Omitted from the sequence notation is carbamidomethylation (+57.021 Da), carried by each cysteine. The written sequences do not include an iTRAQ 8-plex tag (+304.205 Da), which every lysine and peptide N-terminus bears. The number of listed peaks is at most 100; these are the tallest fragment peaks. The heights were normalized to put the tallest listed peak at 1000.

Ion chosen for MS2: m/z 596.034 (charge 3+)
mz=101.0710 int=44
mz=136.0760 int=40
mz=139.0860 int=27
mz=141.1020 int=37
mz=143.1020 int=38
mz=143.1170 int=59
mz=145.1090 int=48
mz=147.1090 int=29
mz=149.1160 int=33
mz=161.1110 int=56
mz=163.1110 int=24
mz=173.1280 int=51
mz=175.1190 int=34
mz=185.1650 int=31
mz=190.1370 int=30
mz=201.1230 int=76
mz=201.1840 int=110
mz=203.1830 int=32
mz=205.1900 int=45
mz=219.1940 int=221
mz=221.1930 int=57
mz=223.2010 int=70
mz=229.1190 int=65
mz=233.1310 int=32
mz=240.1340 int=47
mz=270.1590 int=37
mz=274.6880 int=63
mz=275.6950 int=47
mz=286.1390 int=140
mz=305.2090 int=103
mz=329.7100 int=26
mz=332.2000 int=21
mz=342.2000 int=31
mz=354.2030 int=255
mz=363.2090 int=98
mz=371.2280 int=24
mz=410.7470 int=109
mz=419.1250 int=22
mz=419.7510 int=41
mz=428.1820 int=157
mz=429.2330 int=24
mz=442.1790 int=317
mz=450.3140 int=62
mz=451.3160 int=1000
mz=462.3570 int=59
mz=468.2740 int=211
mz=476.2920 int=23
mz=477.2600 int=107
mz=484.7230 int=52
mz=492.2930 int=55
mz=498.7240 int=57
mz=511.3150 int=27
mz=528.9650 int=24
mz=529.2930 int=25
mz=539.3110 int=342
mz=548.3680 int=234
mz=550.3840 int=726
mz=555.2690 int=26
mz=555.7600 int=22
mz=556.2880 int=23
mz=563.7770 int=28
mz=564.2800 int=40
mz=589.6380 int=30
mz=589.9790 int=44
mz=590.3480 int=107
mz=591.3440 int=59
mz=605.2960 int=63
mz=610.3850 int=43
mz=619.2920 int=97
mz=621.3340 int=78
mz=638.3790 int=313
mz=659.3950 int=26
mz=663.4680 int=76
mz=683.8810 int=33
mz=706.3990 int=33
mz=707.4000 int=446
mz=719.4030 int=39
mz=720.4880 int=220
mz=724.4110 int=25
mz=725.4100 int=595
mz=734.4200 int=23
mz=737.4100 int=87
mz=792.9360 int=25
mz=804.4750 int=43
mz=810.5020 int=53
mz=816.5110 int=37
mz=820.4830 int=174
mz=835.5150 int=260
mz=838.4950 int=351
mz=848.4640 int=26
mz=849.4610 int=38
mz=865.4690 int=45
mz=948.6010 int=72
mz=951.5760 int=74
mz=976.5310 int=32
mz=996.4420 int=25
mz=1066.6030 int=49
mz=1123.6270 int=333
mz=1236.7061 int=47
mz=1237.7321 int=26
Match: YAVSILDGLVK
How sure: almost certain
Mods: only the fixed ones | Monoisotopic mass: 1785.0861 Da | Intensity explained: 59% | Protein match: Uncharacterized protein (PTTT1_LOCUS36368, A0A8J9TAJ4) | Location: 63-73 | Protein's organism: Phaeodactylum tricornutum | Stretches of unproven order: none
Interpreted peaks:
- imm. Y, 136.0760
- SI-CO internal, 173.1280
- SI internal, 201.1230
- LD internal, 229.1190
- y2(2+), 275.6950
- LDG internal, 286.1390
- tag ion, 305.2090
- ILD internal, 342.2000
- AVSI internal, 371.2280
- SILD internal, 429.2330
- y1, 451.3160
- b1, 468.2740
- a2, 511.3150
- b2, 539.3110
- y2, 550.3840
- a3, 610.3850
- b3, 638.3790
- y3, 663.4680
- b4-H2O, 707.4000
- y4, 720.4880
- b4, 725.4100
- a5, 810.5020
- b5-H2O, 820.4830
- y5, 835.5150
- b5, 838.4950
- y6, 948.6010
- b6, 951.5760
- b7, 1066.6030
- b8, 1123.6270
- b9, 1236.7061

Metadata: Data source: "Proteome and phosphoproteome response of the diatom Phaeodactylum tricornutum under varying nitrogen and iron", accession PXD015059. In terms of species, the sample is from Phaeodactylum tricornutum. Recorded for this sample: material: cells. Digestion protease: trypsin. Spectra were acquired on LTQ Orbitrap Velos.